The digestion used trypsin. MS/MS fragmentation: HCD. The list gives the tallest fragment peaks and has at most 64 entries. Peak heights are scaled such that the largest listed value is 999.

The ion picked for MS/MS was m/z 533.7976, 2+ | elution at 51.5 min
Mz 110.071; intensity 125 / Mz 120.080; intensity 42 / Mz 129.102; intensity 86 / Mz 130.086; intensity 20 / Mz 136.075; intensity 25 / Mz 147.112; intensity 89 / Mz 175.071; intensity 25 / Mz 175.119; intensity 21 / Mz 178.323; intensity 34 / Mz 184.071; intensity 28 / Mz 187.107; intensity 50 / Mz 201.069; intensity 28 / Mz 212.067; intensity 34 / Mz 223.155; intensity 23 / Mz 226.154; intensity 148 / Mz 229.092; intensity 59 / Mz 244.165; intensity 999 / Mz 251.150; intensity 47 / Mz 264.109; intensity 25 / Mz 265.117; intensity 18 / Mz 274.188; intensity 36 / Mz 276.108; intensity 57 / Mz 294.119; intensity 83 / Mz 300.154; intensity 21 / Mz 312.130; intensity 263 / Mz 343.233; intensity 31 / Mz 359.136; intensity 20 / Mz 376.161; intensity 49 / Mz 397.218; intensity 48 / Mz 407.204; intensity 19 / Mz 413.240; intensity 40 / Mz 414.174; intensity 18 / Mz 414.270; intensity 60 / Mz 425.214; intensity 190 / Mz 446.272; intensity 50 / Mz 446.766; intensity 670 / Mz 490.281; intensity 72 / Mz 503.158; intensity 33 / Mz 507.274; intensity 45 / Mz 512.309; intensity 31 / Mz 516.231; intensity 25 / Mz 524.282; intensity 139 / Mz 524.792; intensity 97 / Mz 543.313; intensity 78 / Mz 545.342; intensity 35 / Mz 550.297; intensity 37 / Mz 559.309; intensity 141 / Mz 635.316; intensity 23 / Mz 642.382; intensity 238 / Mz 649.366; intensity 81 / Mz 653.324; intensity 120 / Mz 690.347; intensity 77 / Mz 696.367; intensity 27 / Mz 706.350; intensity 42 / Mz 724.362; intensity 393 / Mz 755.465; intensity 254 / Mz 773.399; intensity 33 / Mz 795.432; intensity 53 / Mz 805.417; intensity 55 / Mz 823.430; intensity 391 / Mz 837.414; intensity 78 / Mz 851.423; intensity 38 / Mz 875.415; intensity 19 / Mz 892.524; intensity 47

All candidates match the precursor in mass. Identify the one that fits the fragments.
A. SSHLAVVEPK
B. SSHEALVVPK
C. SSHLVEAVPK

Answer: C

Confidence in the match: 0.99
Assigned peaks:
  110.07 immonium H
  129.10 y1-18
  130.09 y1-17
  147.11 y1
  175.07 b2
  223.16 HL-28 internal
  226.15 y2-18
  244.17 y2
  251.15 HL internal
  294.12 b3-18
  300.15 VEA internal
  312.13 b3
  343.23 y3
  397.22 a4
  407.20 b4-18
  413.24 LVEA internal
  414.27 y4
  425.21 b4
  446.77 y8^2+
  490.28 y9^2+
  524.28 b5
  524.79 parent-18^2+
  543.31 y5
  635.32 b6-18
  642.38 y6
  653.32 b6
  696.37 a7
  706.35 b7-18
  724.36 b7
  755.47 y7
  795.43 a8
  805.42 b8-18
  823.43 b8
  892.52 y8